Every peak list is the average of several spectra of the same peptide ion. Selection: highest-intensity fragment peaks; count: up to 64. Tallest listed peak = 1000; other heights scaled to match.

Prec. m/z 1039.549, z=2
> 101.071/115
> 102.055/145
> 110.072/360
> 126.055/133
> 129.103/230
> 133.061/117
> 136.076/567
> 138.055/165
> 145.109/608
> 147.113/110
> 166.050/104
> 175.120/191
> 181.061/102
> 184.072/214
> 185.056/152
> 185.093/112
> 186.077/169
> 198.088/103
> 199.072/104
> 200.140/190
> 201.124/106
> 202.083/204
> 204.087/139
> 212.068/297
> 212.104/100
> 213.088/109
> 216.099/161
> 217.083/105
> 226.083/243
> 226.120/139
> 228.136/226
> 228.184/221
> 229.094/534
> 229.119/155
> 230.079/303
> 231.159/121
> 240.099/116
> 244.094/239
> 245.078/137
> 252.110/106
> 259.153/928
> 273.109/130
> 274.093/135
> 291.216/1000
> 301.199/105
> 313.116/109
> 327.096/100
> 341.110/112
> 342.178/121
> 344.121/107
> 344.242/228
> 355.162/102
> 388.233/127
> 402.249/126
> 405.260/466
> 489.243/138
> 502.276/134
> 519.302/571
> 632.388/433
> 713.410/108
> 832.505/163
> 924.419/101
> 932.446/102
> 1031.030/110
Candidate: (+144.10)-NILNNNSC(+57.02)ATSIINNK(+144.10) [0.90]
Mods: an iTRAQ 4-plex tag on the N-terminus, carbamidomethylation on C8 and an iTRAQ 4-plex tag on K16
Molecular formula: C80[13C]6H148N26[15N]2O29S
Monoisotopic mass: 2077.0830 Da
Matched intensity: 37%
Cleavages seen: 7 of 15
Protein match: DNA-(apurinic or apyrimidinic site) endonuclease (APE1, O97240)
Order not shown by the fragments: I2-N5, N6-T10, S11-I12
Fragment ions: 291.216 is y1, 405.260 is y2, 519.302 is y3, 632.388 is y4, 832.505 is y6, 259.153 is b1, 713.410 is b5, 388.233 is y2-NH3, 502.276 is y3-NH3, 231.159 is a1, 344.242 is a2, 342.178 is internal LNN, 145.109 is whole tag

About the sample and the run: Sample source (organism): Plasmodium falciparum. Spectra were acquired by HCD fragmentation.